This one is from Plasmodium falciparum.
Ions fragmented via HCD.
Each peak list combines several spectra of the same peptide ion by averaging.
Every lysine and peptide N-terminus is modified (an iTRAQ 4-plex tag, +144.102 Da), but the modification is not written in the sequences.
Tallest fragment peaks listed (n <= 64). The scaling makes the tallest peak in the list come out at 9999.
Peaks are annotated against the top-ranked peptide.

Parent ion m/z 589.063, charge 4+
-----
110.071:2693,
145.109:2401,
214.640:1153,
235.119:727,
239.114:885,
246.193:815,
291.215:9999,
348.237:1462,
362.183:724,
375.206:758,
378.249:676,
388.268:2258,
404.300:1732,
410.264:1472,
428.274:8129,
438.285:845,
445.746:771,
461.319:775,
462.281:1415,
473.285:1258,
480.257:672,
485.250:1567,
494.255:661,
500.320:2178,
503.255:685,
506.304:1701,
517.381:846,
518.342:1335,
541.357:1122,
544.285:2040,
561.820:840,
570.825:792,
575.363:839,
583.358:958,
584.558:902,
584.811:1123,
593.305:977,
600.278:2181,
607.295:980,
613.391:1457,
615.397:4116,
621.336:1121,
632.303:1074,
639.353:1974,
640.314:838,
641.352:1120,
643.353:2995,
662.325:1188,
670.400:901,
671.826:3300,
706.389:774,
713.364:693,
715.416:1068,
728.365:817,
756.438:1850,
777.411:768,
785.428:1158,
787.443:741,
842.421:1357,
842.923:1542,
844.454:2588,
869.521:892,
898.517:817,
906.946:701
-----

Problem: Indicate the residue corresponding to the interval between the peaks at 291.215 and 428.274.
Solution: Delta = 137.059; match: histidine (H) (residue mass 137.059).

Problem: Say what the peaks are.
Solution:
  291.215 y1 +K
  428.274 y2 +H
  214.640 y2++
  541.357 y3 +I
  670.400 y4 +E
  785.428 y5 +D
  898.517 y6 +L
  506.304 y7++ +I
  570.825 y8++ +E
  639.353 y9++ +H
  500.320 b3 +ILE
  715.416 b5 +TN
  844.454 b6 +E
  671.826 b10++
  728.365 b11++ +I
  842.421 b13++ +LD
  906.946 b14++ +E
  410.264 y2-H2O
  561.820 y8-H2O++
  583.358 b4-H2O
  584.558 precursor-H2O++++
  584.811 precursor-NH3++++
  239.114 int. TH
  110.071 immonium H
  145.109 cleaved tag
  842.923 b13++ M+1

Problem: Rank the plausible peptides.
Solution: ILETNEMTHEILDEIHK
Assignment confidence: 99%

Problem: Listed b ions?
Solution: b3, b5, b6, b10, b11, b13 and b14.

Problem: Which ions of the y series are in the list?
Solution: y1, y2, y3, y4, y5, y6, y7, y8 and y9.

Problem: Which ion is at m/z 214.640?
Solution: Ion: y2++. m/z: 214.640. Corresponds to the last 2 residues (HK), charge 2+.